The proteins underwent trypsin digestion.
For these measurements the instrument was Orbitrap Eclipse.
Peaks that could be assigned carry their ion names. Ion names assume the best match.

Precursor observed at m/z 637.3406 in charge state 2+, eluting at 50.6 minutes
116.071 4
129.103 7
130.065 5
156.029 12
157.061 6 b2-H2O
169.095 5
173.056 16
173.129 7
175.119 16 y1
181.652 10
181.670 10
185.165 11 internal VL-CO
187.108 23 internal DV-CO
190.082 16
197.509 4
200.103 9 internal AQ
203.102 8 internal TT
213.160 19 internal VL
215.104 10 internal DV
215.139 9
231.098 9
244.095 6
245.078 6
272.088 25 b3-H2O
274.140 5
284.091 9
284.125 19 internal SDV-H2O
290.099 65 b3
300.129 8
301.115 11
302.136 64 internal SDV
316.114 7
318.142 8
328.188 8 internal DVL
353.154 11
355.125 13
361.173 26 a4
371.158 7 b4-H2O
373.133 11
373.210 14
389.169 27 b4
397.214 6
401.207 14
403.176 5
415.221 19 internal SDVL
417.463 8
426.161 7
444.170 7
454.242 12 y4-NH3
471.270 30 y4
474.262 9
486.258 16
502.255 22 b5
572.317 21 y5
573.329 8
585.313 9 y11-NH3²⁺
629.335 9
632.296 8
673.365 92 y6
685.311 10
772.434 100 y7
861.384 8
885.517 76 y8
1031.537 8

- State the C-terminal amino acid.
  Arginine (R).

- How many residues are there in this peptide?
  A total of 12 residues.

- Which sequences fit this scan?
  #1 SSDVLVTTPAQR	99%

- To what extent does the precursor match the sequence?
  With a calculated m/z of 637.3410, the error comes to -0.6 ppm.

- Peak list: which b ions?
  b3, b4 and b5.

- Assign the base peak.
  Ion: y7. m/z: 772.434. Corresponds to the last 7 residues (VTTPAQR), charge 1+.

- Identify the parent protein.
  Uncharacterized HTH-type transcriptional regulator Rv0767c (Rv0767c, P9WMD7), residues 2 to 13.